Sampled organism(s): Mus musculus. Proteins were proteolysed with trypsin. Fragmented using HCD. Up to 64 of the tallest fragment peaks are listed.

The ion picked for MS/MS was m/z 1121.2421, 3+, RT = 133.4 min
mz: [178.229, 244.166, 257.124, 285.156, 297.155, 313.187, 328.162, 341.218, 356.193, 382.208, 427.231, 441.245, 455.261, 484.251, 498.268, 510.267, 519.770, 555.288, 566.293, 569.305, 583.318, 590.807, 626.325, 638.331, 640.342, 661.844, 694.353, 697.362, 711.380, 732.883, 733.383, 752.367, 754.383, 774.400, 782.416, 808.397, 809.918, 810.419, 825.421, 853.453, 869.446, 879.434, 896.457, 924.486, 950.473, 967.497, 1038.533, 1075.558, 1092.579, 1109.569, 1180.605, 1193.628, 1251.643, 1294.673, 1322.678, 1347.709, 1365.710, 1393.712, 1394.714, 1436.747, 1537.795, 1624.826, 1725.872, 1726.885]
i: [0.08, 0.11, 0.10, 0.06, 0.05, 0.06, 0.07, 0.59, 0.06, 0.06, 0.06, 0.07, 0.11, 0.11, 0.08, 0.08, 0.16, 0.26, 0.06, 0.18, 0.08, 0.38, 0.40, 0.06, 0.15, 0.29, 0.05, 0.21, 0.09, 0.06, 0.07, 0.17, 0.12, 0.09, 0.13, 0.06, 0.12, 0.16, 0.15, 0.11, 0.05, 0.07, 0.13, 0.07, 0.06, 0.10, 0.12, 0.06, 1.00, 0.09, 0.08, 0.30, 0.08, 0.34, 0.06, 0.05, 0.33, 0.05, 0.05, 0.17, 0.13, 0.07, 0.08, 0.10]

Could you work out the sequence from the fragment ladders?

The uncharged mass of the precursor at m/z 1121.2421 (3+) is 3360.704 Da.

y-ion series, C-terminus onward, starting at 19.018 (water plus a proton):
y2 244.166: +225.148 = tentatively K + P, order unknown
y3 341.218: +97.052 = P
y4 455.261: +114.043 = N
y5 583.318: +128.057 = Q
y6 711.380: +128.062 = Q
y7 782.416: +71.036 = A
y8 853.453: +71.037 = A
y9 924.486: +71.033 = A
y11 1092.579: +168.093 = tentatively A + P, order unknown
y12 1193.628: +101.049 = T
y13 1294.673: +101.045 = T
y14 1365.710: +71.037 = A
y15 1436.747: +71.037 = A
y16 1537.795: +101.048 = T
y17 1624.826: +87.031 = S
y18 1725.872: +101.046 = T
Last y -> MH+ (whole peptide): 1635.84 = a stretch of undetermined residues

b ladder as read from the N-terminus, with a proton (1.007) as the base:
b 313.187: +312.180 = a stretch of undetermined residues
b 441.245: +128.058 = Q
b 569.305: +128.060 = Q
b 640.342: +71.037 = A
b 754.383: +114.041 = N
b 825.421: +71.038 = A
b 896.457: +71.036 = A
b 967.497: +71.040 = A
b 1038.533: +71.036 = A
b 1109.569: +71.036 = A
b 1180.605: +71.036 = A
b 1251.643: +71.038 = A
b 1322.678: +71.035 = A
b 1393.712: +71.034 = A

The complement of y 1725.872 lies 243.14 from b 1393.712: tentatively D + K, or R + S, order unknown

Sequence with mass gaps: [312.180 Da]QQANAAAAAAAAA[243.14 Da]TSTAATT[168.093 Da]AAAQQNP[225.148 Da].

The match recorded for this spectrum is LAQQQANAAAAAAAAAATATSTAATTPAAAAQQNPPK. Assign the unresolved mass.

LAQ weighs 312.180, for the gap of 312.180.
ATA weighs 243.122, for the gap of 243.14.
PA weighs 168.090, for the gap of 168.093.
PK weighs 225.148, for the gap of 225.148.
Calculated mass 3360.702 Da; observed 3360.704 Da.

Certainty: 0.99
Interpreted peaks: 244.17 (y2), 257.12 (internal-QQ), 285.16 (internal-AAAA), 313.19 (b3), 328.16 (internal-AQQ), 341.22 (y3), 356.19 (y6²⁺), 382.21 (internal-PAAAA), 427.23 (y8²⁺), 441.25 (b4), 455.26 (y4), 498.27 (y10²⁺), 510.27 (internal-PAAAAQ), 566.29 (y5-NH3), 569.31 (b5), 583.32 (y5), 640.34 (b6), 694.35 (y6-NH3), 711.38 (y6), 754.38 (b7), 782.42 (y7), 808.40 (b8-NH3), 825.42 (b8), 853.45 (y8), 879.43 (b9-NH3), 896.46 (b9), 924.49 (y9), 950.47 (b10-NH3), 967.50 (b10), 1038.53 (b11), 1075.56 (y11-NH3), 1092.58 (y11), 1109.57 (b12), 1180.61 (b13), 1193.63 (y12), 1251.64 (b14), 1294.67 (y13), 1322.68 (b15), 1347.71 (y14-H2O), 1365.71 (y14), 1393.71 (b16), 1394.71 (b16 isotope), 1436.75 (y15), 1537.80 (y16), 1624.83 (y17), 1725.87 (y18), 1726.89 (y18 isotope)